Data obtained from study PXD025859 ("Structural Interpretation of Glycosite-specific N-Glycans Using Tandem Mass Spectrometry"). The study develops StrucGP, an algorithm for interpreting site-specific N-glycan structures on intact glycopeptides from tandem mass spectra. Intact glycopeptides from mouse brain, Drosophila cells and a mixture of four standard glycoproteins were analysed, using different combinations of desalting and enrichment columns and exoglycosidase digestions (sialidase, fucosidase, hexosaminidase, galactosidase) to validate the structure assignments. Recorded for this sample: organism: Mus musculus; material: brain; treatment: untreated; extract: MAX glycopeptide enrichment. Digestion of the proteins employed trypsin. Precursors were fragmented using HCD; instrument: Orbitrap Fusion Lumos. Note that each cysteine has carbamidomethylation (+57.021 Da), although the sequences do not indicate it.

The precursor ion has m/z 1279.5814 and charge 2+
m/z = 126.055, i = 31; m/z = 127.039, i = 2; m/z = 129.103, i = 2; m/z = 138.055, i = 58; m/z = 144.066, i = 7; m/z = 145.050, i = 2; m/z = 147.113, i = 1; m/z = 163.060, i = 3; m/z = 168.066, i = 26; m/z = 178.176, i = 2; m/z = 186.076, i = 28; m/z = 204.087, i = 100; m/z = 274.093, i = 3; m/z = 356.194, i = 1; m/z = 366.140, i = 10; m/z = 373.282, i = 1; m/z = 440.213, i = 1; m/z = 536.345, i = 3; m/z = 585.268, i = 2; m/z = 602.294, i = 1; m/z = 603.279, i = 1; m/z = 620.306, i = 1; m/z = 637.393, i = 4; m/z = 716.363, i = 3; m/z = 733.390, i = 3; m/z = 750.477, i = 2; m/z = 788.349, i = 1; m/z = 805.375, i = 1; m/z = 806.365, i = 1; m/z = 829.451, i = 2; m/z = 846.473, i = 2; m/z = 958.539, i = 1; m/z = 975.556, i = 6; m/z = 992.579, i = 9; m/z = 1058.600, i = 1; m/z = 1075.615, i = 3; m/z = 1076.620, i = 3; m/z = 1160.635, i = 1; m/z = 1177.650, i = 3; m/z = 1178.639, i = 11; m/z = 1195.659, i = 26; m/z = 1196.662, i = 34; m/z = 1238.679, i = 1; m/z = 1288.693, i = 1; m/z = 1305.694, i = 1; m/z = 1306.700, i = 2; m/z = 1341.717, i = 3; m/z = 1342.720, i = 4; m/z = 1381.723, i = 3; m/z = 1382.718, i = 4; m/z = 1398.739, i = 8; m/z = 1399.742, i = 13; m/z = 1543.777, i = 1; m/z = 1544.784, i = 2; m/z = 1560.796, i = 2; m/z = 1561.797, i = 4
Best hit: QN(HexNAc3Hex5Fuc1)ITYLLK
How sure: strong
Modified residues: an N-glycan of composition HexNAc3Hex5Fuc1 on N2
Cleavages seen: 6 of 7
Order not shown by the fragments: Q1-N2
Ions assigned:
m/z = 126.055, i = 31, label = ?; m/z = 127.039, i = 2, label = ?; m/z = 129.103, i = 2, label = y1-H2O; m/z = 138.055, i = 58, label = ox HexNAc fragment; m/z = 144.066, i = 7, label = ox HexNAc fragment; m/z = 145.050, i = 2, label = ?; m/z = 147.113, i = 1, label = y1; m/z = 163.060, i = 3, label = ?; m/z = 168.066, i = 26, label = ox HexNAc-2H2O; m/z = 178.176, i = 2, label = ?; m/z = 186.076, i = 28, label = ox HexNAc-H2O; m/z = 204.087, i = 100, label = ox HexNAc; m/z = 274.093, i = 3, label = ?; m/z = 356.194, i = 1, label = b3; m/z = 366.140, i = 10, label = ox HexHexNAc; m/z = 373.282, i = 1, label = y3; m/z = 440.213, i = 1, label = b4-NH3; m/z = 536.345, i = 3, label = y4; m/z = 585.268, i = 2, label = ?; m/z = 602.294, i = 1, label = b5-H2O; m/z = 603.279, i = 1, label = b5-NH3; m/z = 620.306, i = 1, label = b5; m/z = 637.393, i = 4, label = y5; m/z = 716.363, i = 3, label = b6-NH3; m/z = 733.390, i = 3, label = b6; m/z = 750.477, i = 2, label = y6; m/z = 788.349, i = 1, label = ?; m/z = 805.375, i = 1, label = ?; m/z = 806.365, i = 1, label = ?; m/z = 829.451, i = 2, label = b7-NH3; m/z = 846.473, i = 2, label = b7; m/z = 958.539, i = 1, label = ?; m/z = 975.556, i = 6, label = ?; m/z = 992.579, i = 9, label = Y0; m/z = 1058.600, i = 1, label = ?; m/z = 1075.615, i = 3, label = ?; m/z = 1076.620, i = 3, label = ?; m/z = 1160.635, i = 1, label = ?; m/z = 1177.650, i = 3, label = ?; m/z = 1178.639, i = 11, label = ?; m/z = 1195.659, i = 26, label = Y1; m/z = 1196.662, i = 34, label = Y1 isotope; m/z = 1238.679, i = 1, label = ?; m/z = 1288.693, i = 1, label = ?; m/z = 1305.694, i = 1, label = ?; m/z = 1306.700, i = 2, label = ?; m/z = 1341.717, i = 3, label = Y1+Fuc; m/z = 1342.720, i = 4, label = Y1+Fuc isotope; m/z = 1381.723, i = 3, label = ?; m/z = 1382.718, i = 4, label = ?; m/z = 1398.739, i = 8, label = Y2; m/z = 1399.742, i = 13, label = Y2 isotope; m/z = 1543.777, i = 1, label = ?; m/z = 1544.784, i = 2, label = Y2+Fuc; m/z = 1560.796, i = 2, label = Y3; m/z = 1561.797, i = 4, label = ?